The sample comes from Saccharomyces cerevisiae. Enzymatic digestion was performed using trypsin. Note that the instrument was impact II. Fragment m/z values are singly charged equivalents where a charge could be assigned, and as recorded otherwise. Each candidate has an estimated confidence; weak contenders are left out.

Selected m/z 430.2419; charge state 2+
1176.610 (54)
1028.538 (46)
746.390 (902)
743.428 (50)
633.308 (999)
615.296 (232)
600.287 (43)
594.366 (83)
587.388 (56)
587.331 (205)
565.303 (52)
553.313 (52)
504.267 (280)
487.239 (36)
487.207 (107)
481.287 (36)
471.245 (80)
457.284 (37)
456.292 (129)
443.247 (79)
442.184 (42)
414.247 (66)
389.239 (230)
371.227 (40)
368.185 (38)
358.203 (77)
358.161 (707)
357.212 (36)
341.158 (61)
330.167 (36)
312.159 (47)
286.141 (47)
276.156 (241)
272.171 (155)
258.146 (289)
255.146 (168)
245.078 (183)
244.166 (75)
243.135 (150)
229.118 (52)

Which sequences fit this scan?
LLEDLEK (90%)

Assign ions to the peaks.
229.12 -> int. DL, 243.14 -> int. LE, 245.08 -> int. ED, 258.15 -> y2-H2O, 276.16 -> y2, 358.16 -> int. LED, 371.23 -> y3-H2O, 389.24 -> y3, 443.25 -> a4, 471.25 -> b4, 487.21 -> int. EDLE, 487.24 -> y4-NH3, 504.27 -> y4, 615.30 -> y5-H2O, 633.31 -> y5, 746.39 -> y6

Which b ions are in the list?
b4.

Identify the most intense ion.
That's y5 at m/z 633.308, in other words the last 5 residues (EDLEK), charge 1+.

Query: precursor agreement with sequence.
Against the calculated m/z of 430.2422, the error is -0.7 ppm.